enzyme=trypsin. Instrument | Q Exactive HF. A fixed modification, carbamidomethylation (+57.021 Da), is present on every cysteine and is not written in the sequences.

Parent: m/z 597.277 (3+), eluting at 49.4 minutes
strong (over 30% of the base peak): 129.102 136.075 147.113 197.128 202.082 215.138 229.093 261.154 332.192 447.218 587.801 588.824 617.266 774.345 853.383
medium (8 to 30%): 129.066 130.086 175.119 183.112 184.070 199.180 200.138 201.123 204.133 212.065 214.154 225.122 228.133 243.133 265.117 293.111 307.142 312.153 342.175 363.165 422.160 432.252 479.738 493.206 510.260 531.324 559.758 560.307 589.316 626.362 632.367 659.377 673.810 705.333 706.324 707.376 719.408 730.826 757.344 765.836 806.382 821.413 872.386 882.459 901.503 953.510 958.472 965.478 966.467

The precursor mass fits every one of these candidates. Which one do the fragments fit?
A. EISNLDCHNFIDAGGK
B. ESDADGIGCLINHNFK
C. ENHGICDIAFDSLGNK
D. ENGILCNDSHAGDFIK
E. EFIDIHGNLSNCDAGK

The answer is A.

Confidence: confident
Ions assigned: y_1-H2O+ (129.102), y_1-NH3+ (130.086), y_1+ (147.113), y_2+ (204.133), a_2+ (215.138), b_2-H2O+ (225.122), b_2+ (243.133), y_3+ (261.154), b_3-H2O+ (312.153), y_4+ (332.192), y_5+ (447.218), y_9++ (479.738), y_10++ (559.758), y_6+ (560.307), y_11++ (617.266), y_12++ (673.810), y_7+ (707.376), y_13++ (730.826), y_14-NH3++ (765.836), y_14++ (774.345), y_8+ (821.413), y_9+ (958.472)
Probably mixed in: NNIFNVADCK (2+), giving b_2+ (229.093), y_2+ (307.142), b_3+ (342.175), y_4+ (493.206), y_7+ (853.383), y_8+ (966.467)